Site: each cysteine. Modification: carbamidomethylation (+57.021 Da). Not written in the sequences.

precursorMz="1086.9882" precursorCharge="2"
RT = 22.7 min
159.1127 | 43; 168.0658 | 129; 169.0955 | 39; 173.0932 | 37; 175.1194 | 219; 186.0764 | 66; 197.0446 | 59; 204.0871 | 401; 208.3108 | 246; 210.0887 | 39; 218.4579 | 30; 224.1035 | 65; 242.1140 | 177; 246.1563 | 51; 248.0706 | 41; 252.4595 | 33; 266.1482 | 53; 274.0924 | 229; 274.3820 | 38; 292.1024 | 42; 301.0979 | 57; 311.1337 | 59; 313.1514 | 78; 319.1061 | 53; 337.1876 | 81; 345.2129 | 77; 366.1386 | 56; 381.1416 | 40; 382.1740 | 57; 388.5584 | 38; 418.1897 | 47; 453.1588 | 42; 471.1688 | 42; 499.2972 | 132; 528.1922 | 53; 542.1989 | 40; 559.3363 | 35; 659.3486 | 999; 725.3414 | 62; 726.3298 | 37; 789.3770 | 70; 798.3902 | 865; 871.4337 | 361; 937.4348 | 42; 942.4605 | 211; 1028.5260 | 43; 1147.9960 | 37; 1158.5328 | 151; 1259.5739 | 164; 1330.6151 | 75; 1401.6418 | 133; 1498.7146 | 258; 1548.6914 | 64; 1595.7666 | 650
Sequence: ASTASCPPAATSEAPDGPTSAAR, secure
PTMs: only the fixed ones; Formula: C87H141N27O36S; Monoisotopic mass: 2171.9753 Da; Error: -6.2 ppm; Intensity explained: 67%; Precursor neutral mass: 2171.962 Da; Stretches of unproven order: A1-S5, S12-E13, P15-D16, G17-A21
Fragment ions: PA internal 169.0955, TA internal 173.0932, y1 175.1194, b3-H2O 242.1140, y2 246.1563, SC internal 248.0706, PPA internal 266.1482, ASC-H2O internal 301.0979, b4-H2O 313.1514, ASC internal 319.1061, PPAA internal 337.1876, b5 418.1897, y7 659.3486, y17-H2O 2+ 789.3770, y17 2+ 798.3902, y9 871.4337, y10 942.4605, y12 1158.5328, y13 1259.5739, y14 1330.6151, y15 1401.6418, y16 1498.7146, y17 1595.7666

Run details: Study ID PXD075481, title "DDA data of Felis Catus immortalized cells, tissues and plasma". The sample originates from Felis catus. Sample conditions: material: brain tissue; health: healthy. Enzymatic digestion was performed using trypsin. Instrument used: Q Exactive HF. Fragmentation used: HCD.